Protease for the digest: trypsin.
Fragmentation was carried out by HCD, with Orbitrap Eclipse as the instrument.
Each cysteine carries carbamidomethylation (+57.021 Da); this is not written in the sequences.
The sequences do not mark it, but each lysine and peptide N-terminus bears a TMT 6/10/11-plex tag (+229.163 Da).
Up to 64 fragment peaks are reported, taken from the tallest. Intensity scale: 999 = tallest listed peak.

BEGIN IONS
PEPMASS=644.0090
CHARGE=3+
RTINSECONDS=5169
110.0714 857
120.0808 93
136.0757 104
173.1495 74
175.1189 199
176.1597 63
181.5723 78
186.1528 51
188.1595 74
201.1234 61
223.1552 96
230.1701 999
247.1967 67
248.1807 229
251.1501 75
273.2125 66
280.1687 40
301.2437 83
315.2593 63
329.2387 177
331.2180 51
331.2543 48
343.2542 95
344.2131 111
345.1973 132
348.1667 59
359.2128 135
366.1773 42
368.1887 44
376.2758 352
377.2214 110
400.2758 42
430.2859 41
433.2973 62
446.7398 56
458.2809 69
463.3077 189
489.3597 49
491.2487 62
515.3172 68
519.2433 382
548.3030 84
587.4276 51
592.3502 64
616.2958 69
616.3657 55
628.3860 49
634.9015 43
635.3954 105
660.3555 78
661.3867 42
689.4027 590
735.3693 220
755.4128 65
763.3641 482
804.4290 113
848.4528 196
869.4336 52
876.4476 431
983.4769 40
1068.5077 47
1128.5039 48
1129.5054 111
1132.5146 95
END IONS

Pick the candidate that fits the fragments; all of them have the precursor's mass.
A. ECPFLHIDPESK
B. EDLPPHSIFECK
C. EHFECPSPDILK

Which one? A, ECPFLHIDPESK. How many b and y ions match? 10 for A, 2 for B and 3 for C.

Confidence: almost certain
Fragment annotation: 110.0714 is immonium H; 120.0808 is immonium F; 223.1552 is y2-H2O++; 230.1701 is tag ion; 251.1501 is int(LH); 331.2180 is a1; 359.2128 is b1; 366.1773 is int(HID); 376.2758 is y1; 463.3077 is y2; 491.2487 is a2; 519.2433 is b2; 592.3502 is y3; 616.2958 is b3; 689.4027 is y4; 735.3693 is a4; 763.3641 is b4; 804.4290 is y5; 848.4528 is a5; 876.4476 is b5